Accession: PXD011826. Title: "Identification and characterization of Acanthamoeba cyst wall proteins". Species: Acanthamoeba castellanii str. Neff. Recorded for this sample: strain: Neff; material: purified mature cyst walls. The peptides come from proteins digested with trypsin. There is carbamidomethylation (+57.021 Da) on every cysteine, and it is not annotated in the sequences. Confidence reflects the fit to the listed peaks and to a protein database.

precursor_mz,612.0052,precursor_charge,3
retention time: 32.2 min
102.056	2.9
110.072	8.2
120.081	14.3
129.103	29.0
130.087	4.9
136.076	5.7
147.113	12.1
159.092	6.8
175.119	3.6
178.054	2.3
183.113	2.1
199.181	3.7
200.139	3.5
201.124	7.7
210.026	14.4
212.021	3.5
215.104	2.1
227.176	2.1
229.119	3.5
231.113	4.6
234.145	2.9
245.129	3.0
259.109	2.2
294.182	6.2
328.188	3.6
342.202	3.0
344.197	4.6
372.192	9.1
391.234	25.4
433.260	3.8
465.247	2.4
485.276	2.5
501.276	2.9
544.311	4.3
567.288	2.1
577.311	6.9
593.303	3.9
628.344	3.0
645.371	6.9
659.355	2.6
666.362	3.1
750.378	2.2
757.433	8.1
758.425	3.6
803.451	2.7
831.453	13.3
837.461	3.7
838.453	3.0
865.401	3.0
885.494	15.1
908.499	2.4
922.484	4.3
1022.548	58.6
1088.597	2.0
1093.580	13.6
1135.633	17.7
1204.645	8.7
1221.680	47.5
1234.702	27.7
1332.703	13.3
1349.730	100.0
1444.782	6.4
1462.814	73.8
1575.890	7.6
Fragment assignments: 147.113 (y1 +K), 234.145 (y2 +S), 544.311 (y5 +PNV), 757.433 (y7 +GR), 885.494 (y8 +Q), 1022.548 (y9 +H), 1135.633 (y10 +I), 1234.702 (y11 +V), 1349.730 (y12 +D), 1462.814 (y13 +I), 1575.890 (y14 +I), 259.109 (b2 +[-17.0265]-QF), 372.192 (b3 +I), 485.276 (b4 +I), 129.103 (y1-H2O), 130.087 (y1-NH3), 1332.703 (y12-NH3), 666.362 (y12-H2O²⁺), 231.113 (a2), 344.197 (a3), 199.181 (II-CO internal), 201.124 (ID-CO internal), 215.104 (DV internal), 227.176 (II internal), 229.119 (ID internal), 328.188 (IDV internal), 342.202 (IID internal), 465.247 (DVIH internal), 110.072 (imm H), 120.081 (imm F)
Best hit: [-17.0265]-QFIIDVIHQGRPNVSK 0.99
Molecular formula: C83H132N24O23 | Calculated mass: 1832.9897 Da | Mass error: +2.2 ppm | Explained intensity: 66% | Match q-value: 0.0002 | Organism: Acanthamoeba castellanii | Precursor neutral mass: 1832.994 Da | Residues the ladder does not order: Q1-F2, G10-R11, P12-V14